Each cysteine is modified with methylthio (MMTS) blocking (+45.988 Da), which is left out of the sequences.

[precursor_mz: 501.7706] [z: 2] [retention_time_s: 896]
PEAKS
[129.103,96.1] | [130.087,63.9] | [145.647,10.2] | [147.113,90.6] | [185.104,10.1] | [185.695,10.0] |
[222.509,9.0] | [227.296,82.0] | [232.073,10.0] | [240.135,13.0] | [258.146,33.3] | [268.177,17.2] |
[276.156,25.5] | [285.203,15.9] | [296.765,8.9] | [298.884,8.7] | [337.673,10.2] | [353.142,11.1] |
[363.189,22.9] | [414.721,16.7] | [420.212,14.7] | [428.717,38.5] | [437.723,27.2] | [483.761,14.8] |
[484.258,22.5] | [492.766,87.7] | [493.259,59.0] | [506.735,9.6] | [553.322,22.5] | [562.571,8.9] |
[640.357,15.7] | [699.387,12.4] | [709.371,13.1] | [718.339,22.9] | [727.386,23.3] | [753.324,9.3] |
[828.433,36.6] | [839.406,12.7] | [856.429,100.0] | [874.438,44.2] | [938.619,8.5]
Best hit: KRGPNSSEK
Reliability: firm, 99%
PTMs: none | Mass error: +1.2 ppm | Intensity explained: 75% | Bond coverage: 6 of 8 | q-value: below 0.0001 | From protein: Small ribosomal subunit protein eS30z/eS30y/eS30x (RPS30A, P49689) | Protein positions: 54-62 | Protein's organism: Arabidopsis thaliana
Annotation: [(147.113, "y1"), (276.156, "y2"), (363.189, "y3"), (718.339, "y7"), (874.438, "y8"), (437.723, "y8^2+"), (285.203, "b2"), (553.322, "b5"), (640.357, "b6"), (727.386, "b7"), (856.429, "b8"), (428.717, "b8^2+"), (129.103, "y1-H2O"), (130.087, "y1-NH3"), (258.146, "y2-H2O"), (268.177, "b2-NH3"), (709.371, "b7-H2O"), (839.406, "b8-NH3"), (699.387, "a7"), (828.433, "a8"), (492.766, "precursor-H2O^2+"), (493.259, "precursor-NH3^2+")]

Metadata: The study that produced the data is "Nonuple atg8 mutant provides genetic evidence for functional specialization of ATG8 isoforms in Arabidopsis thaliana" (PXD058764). The origin of the sample is Arabidopsis thaliana. The sample: strain: Col-0; material: seedlings, 7-day-old; extract: streptavidin pull-down of biotinylated proteins, on-bead trypsin digest. Peptides were generated by digestion with trypsin. Tandem mass spectra were obtained on Orbitrap Exploris 480 by means of HCD fragmentation.